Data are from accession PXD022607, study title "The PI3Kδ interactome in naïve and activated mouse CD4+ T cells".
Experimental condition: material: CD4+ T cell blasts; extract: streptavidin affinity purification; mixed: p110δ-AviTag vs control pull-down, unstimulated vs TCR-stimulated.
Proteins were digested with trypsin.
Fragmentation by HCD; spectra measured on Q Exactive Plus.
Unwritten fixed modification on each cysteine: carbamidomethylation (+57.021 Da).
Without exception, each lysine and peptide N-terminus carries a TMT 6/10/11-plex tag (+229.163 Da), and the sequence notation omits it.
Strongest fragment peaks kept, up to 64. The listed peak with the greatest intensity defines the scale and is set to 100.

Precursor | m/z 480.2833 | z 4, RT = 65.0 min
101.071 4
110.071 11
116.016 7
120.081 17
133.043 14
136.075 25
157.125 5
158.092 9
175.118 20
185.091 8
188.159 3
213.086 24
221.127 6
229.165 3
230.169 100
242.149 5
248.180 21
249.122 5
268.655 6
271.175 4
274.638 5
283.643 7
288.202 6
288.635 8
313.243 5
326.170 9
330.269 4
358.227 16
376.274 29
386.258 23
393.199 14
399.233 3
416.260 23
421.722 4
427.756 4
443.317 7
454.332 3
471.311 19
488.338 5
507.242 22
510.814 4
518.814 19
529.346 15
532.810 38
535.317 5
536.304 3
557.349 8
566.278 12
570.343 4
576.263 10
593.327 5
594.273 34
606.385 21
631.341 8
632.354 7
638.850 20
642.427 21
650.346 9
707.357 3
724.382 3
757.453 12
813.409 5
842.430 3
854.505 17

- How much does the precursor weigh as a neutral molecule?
  Taking the proton mass 1.00728 off the m/z and then multiplying by 4 gives 1917.104 Da.

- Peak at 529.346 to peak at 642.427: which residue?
  Gap 113.081: leucine or isoleucine (L/I), residue mass 113.084.

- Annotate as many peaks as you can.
  y1+ +R 175.118, y2+ +L 288.202, y3+ +Q 416.260, y4+ +I 529.346, y5+ +L 642.427, y6+ +D 757.453, y7+ +P 854.505, y7++ 427.756, y8++ +K 606.385, b1+ +M[+31.9898] 393.199, b2+ +N 507.242, b3+ +S 594.273, b4+ +I 707.357, b5++ +K 532.810, b7++ +PD 638.850, y1-NH3+ 158.092, y2-NH3+ 271.175, y3-NH3+ 399.233, b3-H2O+ 576.263, a3+ 566.278, int PDL 326.170, int KPD 570.343, immonium Q 101.071, cleaved tag 230.169

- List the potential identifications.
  {"M[+31.9898]NSIKPDLIQLR": 0.90}

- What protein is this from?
  Phosphatidylinositol 3-kinase regulatory subunit gamma (Pik3r3, Q64143), residues 295 to 306; number of other genes with the same peptide: 3.